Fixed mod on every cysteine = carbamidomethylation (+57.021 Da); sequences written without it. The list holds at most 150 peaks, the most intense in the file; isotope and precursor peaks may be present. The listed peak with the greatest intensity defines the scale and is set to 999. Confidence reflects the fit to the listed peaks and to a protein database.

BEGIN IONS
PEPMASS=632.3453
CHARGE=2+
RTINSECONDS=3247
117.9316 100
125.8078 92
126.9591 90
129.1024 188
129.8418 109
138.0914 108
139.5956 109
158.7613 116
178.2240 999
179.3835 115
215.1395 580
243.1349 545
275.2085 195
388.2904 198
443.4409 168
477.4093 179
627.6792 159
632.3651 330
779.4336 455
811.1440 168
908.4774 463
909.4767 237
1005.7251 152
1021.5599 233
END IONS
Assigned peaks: 129.1024 (y1-18), 215.1395 (a2), 243.1349 (b2), 275.2085 (y2), 388.2904 (y3), 779.4336 (y6), 908.4774 (y7), 909.4767 (y7+i), 1021.5599 (y8)
Putative peptide: ELIEFDELKK [firm]
Modifications: none; Molecular formula: C58H94N12O19; Error: +0.2 ppm; Explained intensity: 51%; Backbone bonds with an ion: 5 of 9; Protein's organism: Plasmodium berghei; Residues whose order the peaks leave open: E1-L2, F5-E7

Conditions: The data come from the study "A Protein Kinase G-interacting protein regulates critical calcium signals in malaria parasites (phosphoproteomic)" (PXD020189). Organism of origin: Plasmodium berghei ANKA. The sample: strain: ANKA. Protease: trypsin. Acquired on Orbitrap Fusion Lumos.